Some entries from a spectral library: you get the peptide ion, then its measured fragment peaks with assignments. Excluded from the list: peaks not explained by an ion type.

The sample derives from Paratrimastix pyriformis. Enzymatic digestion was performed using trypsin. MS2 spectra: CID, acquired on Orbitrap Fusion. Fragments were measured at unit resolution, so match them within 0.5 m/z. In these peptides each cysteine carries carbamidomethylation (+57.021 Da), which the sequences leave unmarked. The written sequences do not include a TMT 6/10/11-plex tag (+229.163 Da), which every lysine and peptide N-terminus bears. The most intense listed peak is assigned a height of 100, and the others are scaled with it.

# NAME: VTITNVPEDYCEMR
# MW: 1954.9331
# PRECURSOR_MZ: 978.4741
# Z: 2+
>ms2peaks
306.29 : 5.9% y2,
329.29 : 12.7% b1,
412.30 : 5.1% b2-H2O,
430.40 : 10.5% b2,
515.50 : 3.5% a3,
543.33 : 11.4% b3,
644.31 : 12.1% b4,
758.37 : 100.0% y5,
829.62 : 11.6% a6,
856.42 : 3.5% y6-NH3,
857.57 : 63.0% b6,
873.37 : 10.0% y6,
969.80 : 17.0% prec-H2O 2+,
1082.38 : 3.8% y8-NH3,
1083.62 : 7.9% b8,
1099.74 : 73.7% y8,
1181.76 : 2.7% b9-NH3,
1198.73 : 56.0% b9 or y9,
1312.69 : 17.5% y10,
1361.85 : 2.5% b10,
1413.78 : 33.6% y11,
1526.73 : 9.9% y12,
1628.02 : 32.9% y13,
1650.91 : 6.6% b12,
1781.92 : 3.0% b13
Estimated probability: 99%

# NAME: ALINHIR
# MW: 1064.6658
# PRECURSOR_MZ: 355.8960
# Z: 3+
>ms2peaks
110.19 : 2.7% immonium H,
175.22 : 4.4% y1,
213.25 : 7.5% y3 2+,
270.37 : 8.1% y4 2+,
288.31 : 13.7% y2,
301.33 : 2.3% b1,
350.35 : 100.0% prec-H2O 3+,
389.86 : 7.6% b5 2+,
414.43 : 27.3% b2,
425.34 : 15.0% y3,
426.33 : 1.4% y3 M+1,
446.63 : 2.3% b6 2+,
522.34 : 2.0% y4-NH3,
527.35 : 11.5% b3,
528.42 : 1.3% b3 M+1,
539.31 : 13.3% y4,
540.38 : 1.1% y4 M+1,
641.42 : 7.3% b4,
642.51 : 1.1% b4 M+1
Estimated probability: 99%